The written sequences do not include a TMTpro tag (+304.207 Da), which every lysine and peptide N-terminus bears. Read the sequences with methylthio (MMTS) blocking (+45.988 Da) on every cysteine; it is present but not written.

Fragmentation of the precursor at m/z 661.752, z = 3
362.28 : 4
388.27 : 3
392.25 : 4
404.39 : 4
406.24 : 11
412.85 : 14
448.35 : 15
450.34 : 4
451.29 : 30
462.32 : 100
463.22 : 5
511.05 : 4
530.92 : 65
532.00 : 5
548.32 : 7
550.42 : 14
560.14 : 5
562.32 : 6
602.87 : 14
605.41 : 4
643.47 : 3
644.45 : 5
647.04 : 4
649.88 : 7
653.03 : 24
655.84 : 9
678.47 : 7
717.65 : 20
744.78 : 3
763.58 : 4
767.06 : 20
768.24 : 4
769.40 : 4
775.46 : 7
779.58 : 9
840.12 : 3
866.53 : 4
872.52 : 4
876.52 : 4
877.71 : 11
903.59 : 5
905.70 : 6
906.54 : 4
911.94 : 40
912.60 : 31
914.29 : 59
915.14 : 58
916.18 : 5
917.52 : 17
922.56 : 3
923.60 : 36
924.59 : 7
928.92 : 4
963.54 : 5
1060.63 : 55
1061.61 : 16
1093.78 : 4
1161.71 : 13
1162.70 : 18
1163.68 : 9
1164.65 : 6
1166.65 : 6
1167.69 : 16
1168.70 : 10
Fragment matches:
451.29,y1 +K
550.42,y2 +V
678.47,y3 +Q
779.58,y4 +T
866.53,y5 +S
963.54,y6 +P
1060.63,y7 +P
530.92,y7²⁺
392.25,b1 +S
412.85,b2²⁺ +K
923.60,b3 +V
462.32,b3²⁺
602.87,b6²⁺ +PPS
717.65,b8²⁺ +TQ
767.06,b9²⁺ +V
905.70,b3-H2O
655.84,precursor-H2O³⁺
924.59,b3 M+1
1061.61,y7 M+1
Putative peptide: SKVPPSTQVK
Match probability: 99%
Modified residues: only the fixed ones | Theoretical neutral mass: 1982.2346 Da | Matched intensity: 48% | Bonds covered: 9 of 9 | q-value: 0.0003 | Species: Homo sapiens

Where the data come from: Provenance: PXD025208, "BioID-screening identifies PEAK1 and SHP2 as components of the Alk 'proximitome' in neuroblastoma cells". The analysed material came from Homo sapiens. Experimental condition: strain: neuroblastoma cell line expressing inducible ALK-BirA*; material: cells; extract: streptavidin pull-down of biotinylated proteins. Proteolysis: trypsin. MS/MS on Orbitrap Fusion Lumos, fragmentation by CID. Fragment tolerance: 0.5 m/z.